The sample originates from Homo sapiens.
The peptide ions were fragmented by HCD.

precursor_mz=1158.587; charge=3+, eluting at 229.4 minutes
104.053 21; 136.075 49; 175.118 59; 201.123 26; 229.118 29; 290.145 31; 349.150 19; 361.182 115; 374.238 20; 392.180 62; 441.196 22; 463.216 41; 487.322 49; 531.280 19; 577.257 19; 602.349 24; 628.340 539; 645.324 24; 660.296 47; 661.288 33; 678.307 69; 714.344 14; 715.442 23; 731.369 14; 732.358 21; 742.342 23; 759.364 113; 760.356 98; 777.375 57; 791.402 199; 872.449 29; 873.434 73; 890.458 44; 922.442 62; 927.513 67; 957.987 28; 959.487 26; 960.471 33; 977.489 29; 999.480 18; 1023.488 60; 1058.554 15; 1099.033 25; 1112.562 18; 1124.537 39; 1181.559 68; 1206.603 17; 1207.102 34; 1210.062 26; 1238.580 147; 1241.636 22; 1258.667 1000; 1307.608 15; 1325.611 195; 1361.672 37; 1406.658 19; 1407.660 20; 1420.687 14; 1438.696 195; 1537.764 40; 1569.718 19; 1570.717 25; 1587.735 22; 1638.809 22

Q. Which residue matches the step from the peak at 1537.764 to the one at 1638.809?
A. Measured gap 101.045 versus residue mass 101.048: a match to threonine (T).

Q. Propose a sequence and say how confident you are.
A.
#1 IMKC(+57.02)DVDIRKDLYANTVLSGGTTMYPGIADR (90%)

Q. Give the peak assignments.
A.
| m/z | ion |
|---|---|
| 175.12 | y1 |
| 290.15 | y2 |
| 361.18 | y3 |
| 628.34 | y6 |
| 791.40 | y7 |
| 922.44 | y8 |
| 1023.49 | y9 |
| 1124.54 | y10 |
| 1181.56 | y11 |
| 1238.58 | y12 |
| 1325.61 | y13 |
| 1438.70 | y14 |
| 1537.76 | y15 |
| 1638.81 | y16 |
| 1307.61 | y13-H2O |
| 1420.69 | y14-H2O |
| 1099.03 | y21-H2O²⁺ |
| 1241.64 | b10-H2O |
| 960.47 | b16-NH3²⁺ |
| 201.12 | internal-TV |
| 229.12 | internal-DI |
| 349.15 | internal-YAN |
| 392.18 | internal-DLY |
| 463.22 | internal-DLYA |
| 104.05 | M immonium |
| 136.08 | Y immonium |

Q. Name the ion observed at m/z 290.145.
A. For m/z 290.145, the assignment is y2: the last 2 residues (DR), charge 1+.

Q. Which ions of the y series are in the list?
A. y1, y2, y3, y6, y7, y8, y9, y10, y11, y12, y13, y14, y15 and y16.

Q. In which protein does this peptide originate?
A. Actin, cytoplasmic 2 (ACTG1, P63261), residues 282 to 312 (not unique: other genes encoding it, 1).